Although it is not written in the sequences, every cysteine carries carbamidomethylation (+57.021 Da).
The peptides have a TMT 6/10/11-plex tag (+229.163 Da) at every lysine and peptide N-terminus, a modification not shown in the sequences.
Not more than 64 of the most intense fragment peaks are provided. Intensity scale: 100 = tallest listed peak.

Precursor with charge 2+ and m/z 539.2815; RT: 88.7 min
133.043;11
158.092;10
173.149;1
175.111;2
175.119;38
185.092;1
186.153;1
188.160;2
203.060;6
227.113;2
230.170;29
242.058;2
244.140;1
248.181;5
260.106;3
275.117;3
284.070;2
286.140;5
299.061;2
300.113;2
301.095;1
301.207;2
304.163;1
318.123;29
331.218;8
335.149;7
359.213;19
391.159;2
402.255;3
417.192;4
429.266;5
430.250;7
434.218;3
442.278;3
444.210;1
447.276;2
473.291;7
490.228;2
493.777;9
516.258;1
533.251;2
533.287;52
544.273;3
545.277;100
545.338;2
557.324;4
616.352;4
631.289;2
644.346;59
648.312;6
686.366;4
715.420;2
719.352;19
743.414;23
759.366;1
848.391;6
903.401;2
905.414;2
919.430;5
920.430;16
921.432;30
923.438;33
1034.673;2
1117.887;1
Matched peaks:
y1	175.12
y2	335.15
y3	434.22
y4	533.29
y5	648.31
y6	719.35
b1	359.21
b2	430.25
b3	545.28
b4	644.35
b5	743.41
y1-NH3	158.09
y2-NH3	318.12
y3-NH3	417.19
y4-NH3	516.26
y5-NH3	631.29
a1	331.22
a2	402.26
a4	616.35
a5	715.42
VC internal	260.11
ADV internal	286.14
Imm-C(cam)	133.04
intact tag	230.17
Putative peptide: EADVVCR, probability 99%
Modified residues: only the fixed ones
Elemental formula: C41[13C]4H77N12[15N]O15S
Mass error: -0.3 ppm
Explained intensity: 71%
Backbone bonds with an ion: 6 of 6
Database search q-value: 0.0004
Organism: Homo sapiens

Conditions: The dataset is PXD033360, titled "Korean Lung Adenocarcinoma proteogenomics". The material is from Homo sapiens. The sample: material: lung tissue; clinical group: never-smoker lung adenocarcinoma without EGFR or ALK alteration; extract: tryptic peptides, high-pH reversed-phase fraction, global proteome; fraction: 8. The proteins had been digested by trypsin. The instrument in this experiment was Q Exactive; ions were fragmented by HCD.